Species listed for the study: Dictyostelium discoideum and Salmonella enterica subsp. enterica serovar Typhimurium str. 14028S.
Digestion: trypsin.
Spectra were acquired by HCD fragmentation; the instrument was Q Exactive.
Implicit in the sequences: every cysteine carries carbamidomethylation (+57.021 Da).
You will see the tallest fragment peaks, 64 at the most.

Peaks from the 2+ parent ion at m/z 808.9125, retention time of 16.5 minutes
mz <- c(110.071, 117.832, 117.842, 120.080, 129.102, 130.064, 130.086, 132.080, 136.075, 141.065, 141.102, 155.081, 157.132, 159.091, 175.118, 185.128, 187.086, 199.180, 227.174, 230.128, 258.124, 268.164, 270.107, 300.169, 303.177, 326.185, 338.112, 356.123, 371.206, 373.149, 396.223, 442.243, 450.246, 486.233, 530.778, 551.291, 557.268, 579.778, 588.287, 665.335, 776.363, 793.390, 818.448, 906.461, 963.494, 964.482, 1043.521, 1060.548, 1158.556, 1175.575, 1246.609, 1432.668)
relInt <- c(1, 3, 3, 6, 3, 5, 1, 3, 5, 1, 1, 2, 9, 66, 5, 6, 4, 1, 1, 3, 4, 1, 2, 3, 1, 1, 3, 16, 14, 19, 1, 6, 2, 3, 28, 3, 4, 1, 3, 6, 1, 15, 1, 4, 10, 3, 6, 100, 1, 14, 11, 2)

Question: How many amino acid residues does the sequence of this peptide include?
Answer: 14 residues.

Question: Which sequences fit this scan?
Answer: ALWADPGIQNTFQR [99%]

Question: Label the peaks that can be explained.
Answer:
  120.080 immonium F
  155.081 internal-PG
  157.132 a2
  159.091 immonium W
  175.118 y1
  185.128 b2
  230.128 internal-WA-CO
  258.124 internal-WA
  268.164 internal-PGI
  270.107 internal-DPG
  300.169 internal-LW
  303.177 y2
  371.206 b3
  373.149 internal-WAD
  396.223 internal-PGIQ
  442.243 b4
  450.246 y3
  486.233 internal-LWAD
  530.778 y9(2+)
  551.291 y4
  557.268 b5
  579.778 y10-NH3(2+)
  588.287 y10(2+)
  665.335 y5
  776.363 y6-NH3
  793.390 y6
  963.494 y8
  1043.521 y9-NH3
  1060.548 y9
  1158.556 y10-NH3
  1175.575 y10
  1246.609 y11

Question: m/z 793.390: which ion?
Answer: That's y6 at m/z 793.390, in other words the last 6 residues (QNTFQR), charge 1+.

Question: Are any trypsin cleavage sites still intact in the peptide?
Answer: No site was missed.

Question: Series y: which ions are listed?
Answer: y1, y2, y3, y4, y5, y6, y8, y9, y10 and y11.